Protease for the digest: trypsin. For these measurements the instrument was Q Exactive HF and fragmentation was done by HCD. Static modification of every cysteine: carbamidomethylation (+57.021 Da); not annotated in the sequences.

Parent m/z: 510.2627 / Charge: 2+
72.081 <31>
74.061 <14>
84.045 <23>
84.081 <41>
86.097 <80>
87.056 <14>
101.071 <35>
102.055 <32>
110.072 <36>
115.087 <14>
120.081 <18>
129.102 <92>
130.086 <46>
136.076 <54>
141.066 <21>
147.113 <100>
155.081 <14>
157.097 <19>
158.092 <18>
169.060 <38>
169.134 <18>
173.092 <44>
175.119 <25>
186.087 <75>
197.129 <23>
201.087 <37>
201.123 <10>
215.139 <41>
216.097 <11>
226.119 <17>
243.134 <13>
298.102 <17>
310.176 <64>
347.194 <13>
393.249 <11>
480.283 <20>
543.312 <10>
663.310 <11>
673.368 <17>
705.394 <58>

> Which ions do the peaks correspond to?
ion	m/z
y(1)	147.113
y(3)	393.249
y(4)	480.283
y(6)	705.394
b(2)	186.087
y(1)-H2O	129.102
y(1)-NH3	130.086
b(2)-NH3	169.060
b(3)-NH3	298.102
a(2)	158.092
imm. V	72.081
imm. E-H2O	84.045
imm. K-NH3	84.081
imm. N	87.056
imm. Q	101.071
imm. E	102.055
imm. F	120.081

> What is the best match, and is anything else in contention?
ANEPQSFVK
Probability: 0.99

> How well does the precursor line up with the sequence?
The calculated m/z is 510.2615, so the error is +2.4 ppm.

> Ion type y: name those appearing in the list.
y1, y3, y4 and y6.